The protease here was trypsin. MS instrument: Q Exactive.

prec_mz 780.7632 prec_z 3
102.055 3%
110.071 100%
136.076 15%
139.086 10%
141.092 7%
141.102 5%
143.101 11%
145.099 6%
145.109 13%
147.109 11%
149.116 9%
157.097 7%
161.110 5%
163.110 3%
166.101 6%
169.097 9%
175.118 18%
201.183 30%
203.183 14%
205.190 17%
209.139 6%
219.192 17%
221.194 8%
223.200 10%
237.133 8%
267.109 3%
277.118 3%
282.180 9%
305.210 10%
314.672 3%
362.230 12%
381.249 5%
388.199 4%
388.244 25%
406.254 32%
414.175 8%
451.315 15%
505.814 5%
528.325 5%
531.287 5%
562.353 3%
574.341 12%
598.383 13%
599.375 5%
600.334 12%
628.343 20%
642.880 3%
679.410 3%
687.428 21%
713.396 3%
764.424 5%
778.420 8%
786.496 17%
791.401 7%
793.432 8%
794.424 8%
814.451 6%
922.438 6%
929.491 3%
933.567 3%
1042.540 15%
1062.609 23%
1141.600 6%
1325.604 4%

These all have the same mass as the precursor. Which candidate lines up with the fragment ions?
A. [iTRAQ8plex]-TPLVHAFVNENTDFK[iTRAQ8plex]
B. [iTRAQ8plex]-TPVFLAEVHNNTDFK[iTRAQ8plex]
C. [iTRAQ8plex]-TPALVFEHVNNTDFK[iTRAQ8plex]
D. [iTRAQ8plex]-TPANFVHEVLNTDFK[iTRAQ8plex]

C, peptide [iTRAQ8plex]-TPALVFEHVNNTDFK[iTRAQ8plex].

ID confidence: 0.99
Fragment annotation: 451.315 -> y1 | 598.383 -> y2 | 713.396 -> y3 | 814.451 -> y4 | 1042.540 -> y6 | 1141.600 -> y7 | 406.254 -> b1 | 574.341 -> b3 | 687.428 -> b4 | 786.496 -> b5 | 933.567 -> b6 | 1062.609 -> b7 | 600.334 -> b8^2 | 282.180 -> int. PAL | 381.249 -> int. PALV | 414.175 -> int. FEH | 102.055 -> imm E | 110.071 -> imm H | 305.210 -> cleaved tag